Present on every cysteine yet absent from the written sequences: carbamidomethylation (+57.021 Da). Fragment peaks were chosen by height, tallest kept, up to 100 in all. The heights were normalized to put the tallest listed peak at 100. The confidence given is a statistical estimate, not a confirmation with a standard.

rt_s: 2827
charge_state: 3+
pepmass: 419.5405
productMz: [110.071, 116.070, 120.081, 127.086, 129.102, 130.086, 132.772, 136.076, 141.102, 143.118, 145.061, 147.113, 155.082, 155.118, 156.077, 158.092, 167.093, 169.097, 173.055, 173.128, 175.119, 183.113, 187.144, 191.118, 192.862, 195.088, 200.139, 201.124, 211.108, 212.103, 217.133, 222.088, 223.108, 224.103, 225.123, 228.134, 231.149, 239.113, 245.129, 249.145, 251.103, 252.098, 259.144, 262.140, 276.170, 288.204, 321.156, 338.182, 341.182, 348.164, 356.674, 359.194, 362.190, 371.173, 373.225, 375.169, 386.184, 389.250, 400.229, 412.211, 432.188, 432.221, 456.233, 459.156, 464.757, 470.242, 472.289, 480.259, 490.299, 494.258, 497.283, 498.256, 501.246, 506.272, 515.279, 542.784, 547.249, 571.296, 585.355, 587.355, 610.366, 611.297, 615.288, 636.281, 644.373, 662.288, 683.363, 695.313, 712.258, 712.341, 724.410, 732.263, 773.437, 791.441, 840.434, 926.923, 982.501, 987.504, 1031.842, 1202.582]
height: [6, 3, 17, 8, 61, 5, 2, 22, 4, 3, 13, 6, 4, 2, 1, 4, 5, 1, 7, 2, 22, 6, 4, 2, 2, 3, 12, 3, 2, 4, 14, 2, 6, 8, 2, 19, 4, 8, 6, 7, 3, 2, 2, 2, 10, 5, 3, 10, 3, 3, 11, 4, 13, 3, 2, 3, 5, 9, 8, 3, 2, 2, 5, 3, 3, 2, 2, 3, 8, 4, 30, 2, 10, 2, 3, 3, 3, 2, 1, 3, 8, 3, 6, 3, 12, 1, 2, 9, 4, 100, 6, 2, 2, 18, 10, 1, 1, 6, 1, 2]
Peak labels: 175.119 = y1 +R, 338.182 = y2 +Y, 501.246 = y3 +Y, 615.288 = y4 +N, 712.341 = y5 +P, 356.674 = y5(2+), 840.434 = y6 +K, 987.504 = y7 +F, 494.258 = y7(2+), 542.784 = y8(2+) +P, 362.190 = y8(3+), 571.296 = y9(2+) +G, 173.055 = b2 +N[Deamidated]G, 158.092 = y1-17, 321.156 = y2-17, 695.313 = y5-17, 348.164 = y5-17(2+), 412.211 = y6-17(2+), 252.098 = b3-18, 145.061 = a2, 373.225 = int. PFK, 375.169 = int. PNY, 120.081 = imm F, 136.076 = imm Y
Possible peptides:
- N[Deamidated]GPFKPNYYR (prob. 99%)
Mods: deamidation on N1
Elemental formula: C59H81N15O16
Calculated monoisotopic mass: 1255.5986 Da
Explained intensity: 41%
Bond coverage: 9 of 9
Neutral mass: 1255.600 Da
Residues the ladder does not order: none

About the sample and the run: The material is from Homo sapiens. Recorded for this sample: clinical group: histologically normal; time: adult; material: CD8+ T cells; extract: SDS-PAGE gel protein fractionation; method: gel fractionation, LTQ Orbitrap Elite; fraction: 13. The digest was prepared with trypsin. Fragmented using HCD.